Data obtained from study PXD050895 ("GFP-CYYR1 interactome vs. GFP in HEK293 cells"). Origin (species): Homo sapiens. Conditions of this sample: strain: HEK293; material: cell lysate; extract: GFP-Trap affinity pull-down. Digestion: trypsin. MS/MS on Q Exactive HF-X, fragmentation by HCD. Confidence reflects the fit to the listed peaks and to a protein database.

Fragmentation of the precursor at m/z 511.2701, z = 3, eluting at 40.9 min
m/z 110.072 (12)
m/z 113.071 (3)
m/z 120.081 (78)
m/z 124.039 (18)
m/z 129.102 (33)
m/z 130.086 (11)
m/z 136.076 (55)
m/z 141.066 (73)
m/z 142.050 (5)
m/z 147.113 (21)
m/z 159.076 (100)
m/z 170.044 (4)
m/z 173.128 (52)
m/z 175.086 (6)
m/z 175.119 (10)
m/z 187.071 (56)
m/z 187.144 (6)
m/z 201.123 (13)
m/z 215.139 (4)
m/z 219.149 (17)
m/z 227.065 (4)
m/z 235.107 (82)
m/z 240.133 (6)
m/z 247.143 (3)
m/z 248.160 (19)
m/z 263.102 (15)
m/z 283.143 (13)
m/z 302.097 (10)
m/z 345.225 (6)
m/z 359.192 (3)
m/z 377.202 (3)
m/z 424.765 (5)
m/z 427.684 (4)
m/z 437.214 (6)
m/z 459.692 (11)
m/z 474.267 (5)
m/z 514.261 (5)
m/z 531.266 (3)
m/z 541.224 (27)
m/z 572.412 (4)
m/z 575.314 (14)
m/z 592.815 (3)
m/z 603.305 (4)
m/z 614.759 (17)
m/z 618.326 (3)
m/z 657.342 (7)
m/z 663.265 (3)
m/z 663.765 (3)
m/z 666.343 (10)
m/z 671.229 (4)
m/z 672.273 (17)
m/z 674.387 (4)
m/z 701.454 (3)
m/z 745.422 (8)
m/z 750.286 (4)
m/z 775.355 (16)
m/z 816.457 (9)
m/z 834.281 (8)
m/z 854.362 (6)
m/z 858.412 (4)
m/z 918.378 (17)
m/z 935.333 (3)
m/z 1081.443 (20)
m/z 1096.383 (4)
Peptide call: SLEEEKAAVTEAVR (strong)
Mass error: -0.3 ppm | Matched intensity: 14% | Cleavages seen: 8 of 13 | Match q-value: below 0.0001 | Precursor neutral mass: 1530.788 Da
Fragment matches:
* 173.128 = a2
* 175.119 = y1
* 201.123 = b2
* 345.225 = y3
* 474.267 = y4
* 575.314 = y5
* 592.815 = y11-H2O^2
* 657.342 = y12-H2O^2
* 666.343 = y12^2
* 674.387 = y6
* 745.422 = y7
* 816.457 = y8
* 858.412 = b8